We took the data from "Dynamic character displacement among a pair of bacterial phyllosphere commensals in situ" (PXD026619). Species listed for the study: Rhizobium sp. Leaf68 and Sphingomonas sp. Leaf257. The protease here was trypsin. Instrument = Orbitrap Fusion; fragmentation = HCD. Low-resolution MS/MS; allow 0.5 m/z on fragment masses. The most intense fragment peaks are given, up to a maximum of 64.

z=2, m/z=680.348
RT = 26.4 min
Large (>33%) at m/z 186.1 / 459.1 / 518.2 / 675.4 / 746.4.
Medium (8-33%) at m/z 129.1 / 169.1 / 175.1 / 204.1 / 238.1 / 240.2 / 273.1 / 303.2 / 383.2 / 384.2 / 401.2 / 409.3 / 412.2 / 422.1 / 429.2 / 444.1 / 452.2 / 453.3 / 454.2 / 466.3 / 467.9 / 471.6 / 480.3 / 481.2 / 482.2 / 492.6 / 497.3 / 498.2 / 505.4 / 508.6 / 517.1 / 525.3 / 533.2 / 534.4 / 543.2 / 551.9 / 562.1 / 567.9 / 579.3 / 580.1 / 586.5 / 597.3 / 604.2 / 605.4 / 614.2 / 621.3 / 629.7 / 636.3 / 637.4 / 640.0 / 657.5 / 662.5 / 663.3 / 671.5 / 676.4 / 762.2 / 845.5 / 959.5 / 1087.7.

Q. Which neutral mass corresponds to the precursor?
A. 1358.681 Da, where the mass equals 2 times (m/z − 1.00728).

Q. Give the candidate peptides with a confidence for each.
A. GQSGANVAAATEVGK
How sure: 99%
Could also be: nothing close

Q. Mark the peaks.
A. 746.4 y8, 186.1 b2, 675.4 y7, 169.1 b2-NH3, 604.2 y6, 959.5 y10, 129.1 y1-H2O, 845.5 y9, 498.2 b6-NH3, 204.1 y2, 303.2 y3, 533.2 y5, 1087.7 y12, 273.1 b3, 597.3 b7-NH3, 676.4 y7 13C, 401.2 b5, 480.3 y10(2+), 614.2 b7, 671.5 p-H2O(2+), 384.2 b5-NH3, 383.2 b5-H2O, 605.4 y6 13C